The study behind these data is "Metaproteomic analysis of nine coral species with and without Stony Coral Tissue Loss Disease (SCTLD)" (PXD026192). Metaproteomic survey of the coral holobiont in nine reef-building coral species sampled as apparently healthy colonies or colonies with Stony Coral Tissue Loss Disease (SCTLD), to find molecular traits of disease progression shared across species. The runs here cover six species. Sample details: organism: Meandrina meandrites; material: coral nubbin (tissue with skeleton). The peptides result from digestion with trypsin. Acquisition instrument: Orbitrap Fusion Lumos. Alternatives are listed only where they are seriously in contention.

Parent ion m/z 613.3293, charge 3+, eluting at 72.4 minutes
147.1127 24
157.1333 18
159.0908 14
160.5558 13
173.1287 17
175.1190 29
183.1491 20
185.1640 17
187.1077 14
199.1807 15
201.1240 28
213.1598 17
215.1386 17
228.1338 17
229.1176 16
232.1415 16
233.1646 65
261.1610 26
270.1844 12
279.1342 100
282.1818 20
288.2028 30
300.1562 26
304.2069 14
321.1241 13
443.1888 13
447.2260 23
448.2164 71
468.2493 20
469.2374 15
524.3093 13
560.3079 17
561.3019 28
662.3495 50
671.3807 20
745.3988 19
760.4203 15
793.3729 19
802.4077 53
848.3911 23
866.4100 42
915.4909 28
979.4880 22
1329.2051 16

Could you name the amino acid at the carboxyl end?
R = arginine.

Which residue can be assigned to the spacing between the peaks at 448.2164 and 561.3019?
Spacing 113.0855 -> leucine or isoleucine (L/I), residue mass 113.0841.

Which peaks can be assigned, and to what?
175.12: y1 | 232.14: y2 | 448.22: y4 | 561.30: y5 | 662.35: y6 | 866.41: y8 | 979.49: y9 | 261.16: b2 | 447.23: b4 | 560.31: b5 | 760.42: b7 | 802.41: y8-64 | 848.39: y8-18 | 915.49: y9-64 | 233.16: a2 | 304.21: a3 | 270.18: int(VLG) | 300.16: int(LAD)

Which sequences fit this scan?
FLADIISVLGM(ox)TISEGR - confident, 99%